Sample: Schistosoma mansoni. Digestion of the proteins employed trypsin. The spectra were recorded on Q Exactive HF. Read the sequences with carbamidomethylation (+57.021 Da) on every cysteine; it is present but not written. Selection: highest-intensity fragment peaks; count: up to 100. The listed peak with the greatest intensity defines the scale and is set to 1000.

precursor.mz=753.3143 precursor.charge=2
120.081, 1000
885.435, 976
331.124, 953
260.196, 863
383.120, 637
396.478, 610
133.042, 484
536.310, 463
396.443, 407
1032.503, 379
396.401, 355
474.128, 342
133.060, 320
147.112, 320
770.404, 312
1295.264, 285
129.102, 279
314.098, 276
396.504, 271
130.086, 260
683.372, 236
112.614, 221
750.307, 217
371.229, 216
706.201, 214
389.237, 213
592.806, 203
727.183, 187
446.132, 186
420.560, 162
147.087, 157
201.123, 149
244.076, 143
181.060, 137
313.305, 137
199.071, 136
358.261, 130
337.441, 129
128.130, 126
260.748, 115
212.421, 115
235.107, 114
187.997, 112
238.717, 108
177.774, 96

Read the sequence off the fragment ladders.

Charge 2+ and m/z 753.3143 put the neutral mass of the precursor at 1504.614 Da.

The y ladder begins at 19.018 (water plus a proton) and is read from the C-terminus:
y1 147.112: +128.094 = K
y2 260.196: +113.084 = L/I
y3 389.237: +129.041 = E
y4 536.310: +147.073 = F
y5 683.372: +147.062 = F
y6 770.404: +87.032 = S
y7 885.435: +115.031 = D
y8 1032.503: +147.068 = F
Step from the final y ion to the whole peptide (MH+): 473.12 = an unread stretch

Beginning at a proton (1.007), read the b ions from the N-terminus:
b ion 199.071: +198.064 = an unread stretch
b ion 314.098: +115.027 = D
b ion 474.128: +160.030 = C(+57.02)

These singly charged ions give only part of the sequence: <198.064>DCFDSFFELK. L is written for L/I.

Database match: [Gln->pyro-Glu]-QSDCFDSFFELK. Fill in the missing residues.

The gap of 198.064 is [Gln->pyro-Glu]-QS, calculated 198.064.
Peptide mass: 1504.618 Da (calculated).

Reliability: very high, 99%
Assigned peaks:
mz,ion
147.112,y1
260.196,y2
389.237,y3
536.310,y4
683.372,y5
770.404,y6
885.435,y7
1032.503,y8
199.071,b2
314.098,b3
474.128,b4
129.102,y1-H2O
130.086,y1-NH3
371.229,y3-H2O
181.060,b2-H2O
446.132,a4
235.107,internal SF
120.081,imm. F
133.042,imm. C(cam)